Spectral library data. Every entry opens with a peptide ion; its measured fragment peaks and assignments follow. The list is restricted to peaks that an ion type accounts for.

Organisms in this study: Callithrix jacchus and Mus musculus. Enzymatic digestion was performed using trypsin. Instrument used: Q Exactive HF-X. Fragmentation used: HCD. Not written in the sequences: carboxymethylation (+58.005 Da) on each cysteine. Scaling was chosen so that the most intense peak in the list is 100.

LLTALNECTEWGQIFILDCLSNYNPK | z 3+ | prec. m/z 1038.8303
226.155	11	y2-H2O
227.175	19	b2
233.164	28	internal IF-CO
244.093	8	internal NE
244.165	71	y2
261.160	24	internal IF
268.165	8	internal LTA-H2O
286.175	9	internal LTA
299.172	9	internal ALN
310.212	31	b3-H2O
328.223	15	b3
341.181	16	y3-NH3
358.208	49	y3
372.164	27	internal WGQ
381.249	14	b4-H2O
390.132	8	internal LDC
399.255	14	b4
474.197	9	internal TEWG
512.343	16	b5
521.272	20	y4
635.313	26	y5
722.345	58	y6
738.406	11	b7-NH3
755.430	12	b7
835.432	20	y7
996.441	45	y8
1000.461	12	b9-NH3
1094.449	10	y9-NH3
1111.472	100	y9
1128.516	31	b10-H2O
1146.532	49	b10
1207.520	9	y10-NH3
1224.554	100	y10
1315.588	8	b11-NH3
1332.606	12	b11
1337.637	40	y11
1389.626	9	b12
1484.705	51	y12
1500.663	10	b13-NH3
1517.694	25	b13
1597.803	9	y13
Conf.: 99%

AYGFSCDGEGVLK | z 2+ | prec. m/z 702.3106
102.055	13	imm E
120.081	44	imm F
129.102	42	y1-H2O
130.086	15	y1-NH3
136.075	100	imm Y
147.112	29	y1
207.112	71	a2
235.106	26	b2
260.195	9	y2
292.128	27	b3
416.285	7	y4
602.349	11	y6
717.377	9	y7
878.391	11	y8
965.419	28	y9
1169.506	23	y11
Conf.: 99%

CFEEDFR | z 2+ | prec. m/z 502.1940
84.045	15	imm E-H2O
102.055	15	imm E
112.087	5	imm R-NH3
120.081	100	imm F
134.026	13	a1
158.093	7	y1-NH3
175.119	33	y1
281.094	45	a2
309.089	6	b2
322.186	37	y2
437.214	5	y3
566.259	6	y4
695.294	12	y5
Conf.: 98%